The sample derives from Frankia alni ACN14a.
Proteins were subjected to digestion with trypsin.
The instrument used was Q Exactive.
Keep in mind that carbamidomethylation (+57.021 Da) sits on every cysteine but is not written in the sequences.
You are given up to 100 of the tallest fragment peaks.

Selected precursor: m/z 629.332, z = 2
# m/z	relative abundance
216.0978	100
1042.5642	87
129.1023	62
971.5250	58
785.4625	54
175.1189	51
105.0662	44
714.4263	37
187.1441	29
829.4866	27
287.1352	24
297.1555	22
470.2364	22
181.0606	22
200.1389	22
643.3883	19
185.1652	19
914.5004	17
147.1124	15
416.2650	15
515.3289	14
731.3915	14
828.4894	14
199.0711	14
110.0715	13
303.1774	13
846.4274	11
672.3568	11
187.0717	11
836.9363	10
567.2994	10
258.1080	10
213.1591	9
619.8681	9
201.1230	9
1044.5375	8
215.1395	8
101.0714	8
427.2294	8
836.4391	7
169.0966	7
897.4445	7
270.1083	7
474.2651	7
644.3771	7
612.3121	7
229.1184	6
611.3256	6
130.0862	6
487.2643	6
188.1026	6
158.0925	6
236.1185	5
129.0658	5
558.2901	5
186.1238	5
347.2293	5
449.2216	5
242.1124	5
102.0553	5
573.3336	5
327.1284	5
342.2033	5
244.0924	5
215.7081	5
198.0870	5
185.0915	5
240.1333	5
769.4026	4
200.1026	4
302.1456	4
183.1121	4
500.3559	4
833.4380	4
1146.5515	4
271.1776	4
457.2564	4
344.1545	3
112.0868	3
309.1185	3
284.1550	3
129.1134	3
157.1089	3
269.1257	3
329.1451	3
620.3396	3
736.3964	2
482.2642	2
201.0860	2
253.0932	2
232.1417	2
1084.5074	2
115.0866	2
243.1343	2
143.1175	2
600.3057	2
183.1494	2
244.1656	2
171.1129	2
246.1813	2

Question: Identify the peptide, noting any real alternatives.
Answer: SQAGEAAQVLQR, confident

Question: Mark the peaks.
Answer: 175.12: y1 | 303.18: y2 | 416.27: y3 | 515.33: y4 | 643.39: y5 | 714.43: y6 | 785.46: y7 | 914.50: y8 | 971.53: y9 | 1042.56: y10 | 216.10: b2 | 287.14: b3 | 344.15: b4 | 157.11: y1-H2O | 158.09: y1-NH3 | 198.09: b2-H2O | 199.07: b2-NH3 | 269.13: b3-H2O | 270.11: b3-NH3 | 327.13: b4-NH3 | 188.10: a2 | 129.07: int(AG) | 185.17: int(VL-CO) | 187.07: int(GE) | 200.10: int(QA) | 201.09: int(EA) | 213.16: int(VL) | 258.11: int(AGE) | 329.15: int(AGEA) | 101.07: imm Q | 102.06: imm E | 112.09: imm R-NH3 | 129.11: imm R
Looks chimeric with: LGDQDSAVAEVR, charge 2, m/z 630.31; its peaks: 171.11: b2 | 474.27: y4 | 573.33: y5 | 644.38: y6 | 846.43: y8